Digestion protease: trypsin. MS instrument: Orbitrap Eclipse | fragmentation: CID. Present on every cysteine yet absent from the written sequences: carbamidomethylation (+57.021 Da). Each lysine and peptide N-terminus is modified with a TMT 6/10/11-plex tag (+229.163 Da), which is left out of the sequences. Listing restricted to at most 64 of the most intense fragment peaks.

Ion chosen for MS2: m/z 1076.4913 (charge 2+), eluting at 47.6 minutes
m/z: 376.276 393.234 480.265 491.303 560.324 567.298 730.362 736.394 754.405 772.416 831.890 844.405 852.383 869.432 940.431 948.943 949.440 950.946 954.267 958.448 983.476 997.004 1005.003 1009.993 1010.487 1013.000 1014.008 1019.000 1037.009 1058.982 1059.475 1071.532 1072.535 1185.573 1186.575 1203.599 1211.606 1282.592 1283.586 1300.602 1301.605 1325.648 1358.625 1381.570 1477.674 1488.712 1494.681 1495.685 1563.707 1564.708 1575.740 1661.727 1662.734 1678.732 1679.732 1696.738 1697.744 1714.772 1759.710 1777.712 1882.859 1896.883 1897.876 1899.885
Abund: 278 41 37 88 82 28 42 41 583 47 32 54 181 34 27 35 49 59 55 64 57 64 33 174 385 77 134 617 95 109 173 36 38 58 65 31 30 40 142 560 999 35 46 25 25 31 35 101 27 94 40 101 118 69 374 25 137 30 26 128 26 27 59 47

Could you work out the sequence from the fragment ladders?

The precursor at m/z 1076.4913, charge 2+, has a neutral mass of 2150.968 Da.

The y ions, taken from the C-terminus, build up from water plus a proton (19.018):
y1 376.276: +357.258 = K(+229.16)
y2 491.303: +115.027 = D
y(n) 852.383: +361.080 = residues not identified by this step
From: last y ion; to: whole peptide (MH+); difference: 1299.59 = residues not identified by this step

b ladder from the N-terminus, baseline proton = 1.007:
b1 393.234: +392.227 = Y with the terminal +229.16
b2 480.265: +87.031 = S
b3 567.298: +87.033 = S
b4 730.362: +163.064 = Y
b5 844.405: +114.043 = N
b6 958.448: +114.043 = N
b7 1071.532: +113.084 = L/I
b8 1185.573: +114.041 = N
b9 1300.602: +115.029 = D
b11 1494.681: +194.079 = a mass that would fit G + H
From the final b ion to the full peptide (MH+, water subtracted): 639.28 = residues not identified by this step

Across the two ladders, b 1494.681 to the complement of y 491.303: 167.00 = S(+79.97)

Partial sequence: YSSYNNLND(194.079 Da)S[+79.9663]DK. L stands for leucine or isoleucine, which have the same mass.

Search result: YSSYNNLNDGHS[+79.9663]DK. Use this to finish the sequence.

194.079 Da is GH, whose residues add up to 194.080.
Whole peptide: calculated 2150.968 Da, measured 2150.968.

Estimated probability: 0.99
Peak assignments: 376.28 [y1], 393.23 [b1], 480.27 [b2], 491.30 [y2], 560.32 [y3-98], 567.30 [b3], 730.36 [b4], 754.41 [y5-98], 844.41 [b5], 852.38 [y5], 869.43 [y6-98], 940.43 [b6-18], 958.45 [b6], 983.48 [y7-98], 1071.53 [b7], 1072.54 [b7 iso1], 1185.57 [b8], 1186.58 [b8 iso1], 1282.59 [b9-18], 1283.59 [b9-17], 1300.60 [b9], 1494.68 [b11], 1563.71 [b12-98], 1678.73 [b13-98]